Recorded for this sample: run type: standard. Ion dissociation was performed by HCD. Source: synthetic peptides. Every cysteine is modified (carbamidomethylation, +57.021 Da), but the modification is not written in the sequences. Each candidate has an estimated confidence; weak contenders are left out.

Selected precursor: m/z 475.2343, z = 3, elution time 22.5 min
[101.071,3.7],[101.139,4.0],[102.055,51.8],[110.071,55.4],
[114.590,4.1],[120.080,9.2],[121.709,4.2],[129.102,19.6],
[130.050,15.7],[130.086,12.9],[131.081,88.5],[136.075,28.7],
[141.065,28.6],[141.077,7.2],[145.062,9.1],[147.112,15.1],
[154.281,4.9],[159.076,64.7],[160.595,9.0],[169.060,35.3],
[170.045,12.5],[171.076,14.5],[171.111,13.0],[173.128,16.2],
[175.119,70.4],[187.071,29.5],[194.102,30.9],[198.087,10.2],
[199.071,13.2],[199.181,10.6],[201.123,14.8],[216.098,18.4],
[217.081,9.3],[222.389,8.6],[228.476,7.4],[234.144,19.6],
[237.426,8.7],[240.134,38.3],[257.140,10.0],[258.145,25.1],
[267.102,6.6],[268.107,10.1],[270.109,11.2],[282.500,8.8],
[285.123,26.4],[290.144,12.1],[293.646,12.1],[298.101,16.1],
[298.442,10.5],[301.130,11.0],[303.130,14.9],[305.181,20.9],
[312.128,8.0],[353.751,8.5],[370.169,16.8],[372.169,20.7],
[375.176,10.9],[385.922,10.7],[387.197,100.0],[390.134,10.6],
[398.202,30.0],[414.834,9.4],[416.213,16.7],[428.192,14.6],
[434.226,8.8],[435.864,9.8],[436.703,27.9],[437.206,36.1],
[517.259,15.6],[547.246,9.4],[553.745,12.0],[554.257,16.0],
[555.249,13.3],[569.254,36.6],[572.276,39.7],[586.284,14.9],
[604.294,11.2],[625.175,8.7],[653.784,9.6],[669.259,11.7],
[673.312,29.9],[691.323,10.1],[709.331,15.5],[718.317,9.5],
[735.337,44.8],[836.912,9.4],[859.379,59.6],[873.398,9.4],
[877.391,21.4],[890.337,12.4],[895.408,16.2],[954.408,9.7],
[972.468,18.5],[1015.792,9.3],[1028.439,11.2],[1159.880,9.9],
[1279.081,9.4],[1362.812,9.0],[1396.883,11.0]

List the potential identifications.
SAGSILGESSTEASK, high

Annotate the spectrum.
[(102.06, "Imm-E"), (129.10, "y1-18"), (130.09, "y1-17"), (131.08, "a2"), (141.07, "b2-18"), (147.11, "y1"), (159.08, "b2"), (198.09, "b3-18"), (216.10, "b3"), (234.14, "y2"), (240.13, "int(GSI-18)"), (258.15, "int(GSI)"), (285.12, "b4-18"), (303.13, "b4"), (305.18, "y3"), (398.20, "b5-18"), (416.21, "b5"), (434.23, "y4"), (517.26, "y5-18"), (604.29, "y6-18"), (691.32, "y7-18"), (709.33, "y7"), (877.39, "y9-18"), (895.41, "y9"), (972.47, "b11-18")]